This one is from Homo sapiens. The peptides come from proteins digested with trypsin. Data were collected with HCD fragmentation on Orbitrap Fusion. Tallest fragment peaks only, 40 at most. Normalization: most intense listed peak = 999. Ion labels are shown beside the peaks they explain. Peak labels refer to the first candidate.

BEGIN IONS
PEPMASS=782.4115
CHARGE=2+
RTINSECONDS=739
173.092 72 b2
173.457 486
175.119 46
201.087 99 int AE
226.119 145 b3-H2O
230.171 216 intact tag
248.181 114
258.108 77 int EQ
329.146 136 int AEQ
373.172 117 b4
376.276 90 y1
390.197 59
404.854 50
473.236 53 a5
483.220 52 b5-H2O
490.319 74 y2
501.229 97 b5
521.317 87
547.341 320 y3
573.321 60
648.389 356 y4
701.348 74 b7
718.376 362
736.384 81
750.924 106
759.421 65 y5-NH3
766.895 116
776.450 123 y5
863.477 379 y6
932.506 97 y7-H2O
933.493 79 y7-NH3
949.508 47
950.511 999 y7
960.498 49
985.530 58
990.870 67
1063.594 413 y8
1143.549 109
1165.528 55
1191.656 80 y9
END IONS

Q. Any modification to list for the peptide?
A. Reportable modification: yes; a TMT 6/10/11-plex tag on K13.

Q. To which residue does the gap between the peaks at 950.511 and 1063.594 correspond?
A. The separation is 113.083, consistent with leucine or isoleucine (L/I) at residue mass 113.084.

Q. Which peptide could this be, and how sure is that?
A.
  ATAEQISSQTGNK(+229.16) (confident, 99%)

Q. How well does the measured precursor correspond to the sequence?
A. The deviation from the calculated m/z of 782.4124 is -1.2 ppm.

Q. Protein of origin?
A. 2,4-dienoyl-CoA reductase [(3E)-enoyl-CoA-producing], mitochondrial (DECR1, Q16698), residues 98 to 110.

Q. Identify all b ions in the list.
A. b2, b4, b5 and b7.

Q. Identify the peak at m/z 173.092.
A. Peak m/z 173.092 -> b2: the first 2 residues (AT), charge 1+.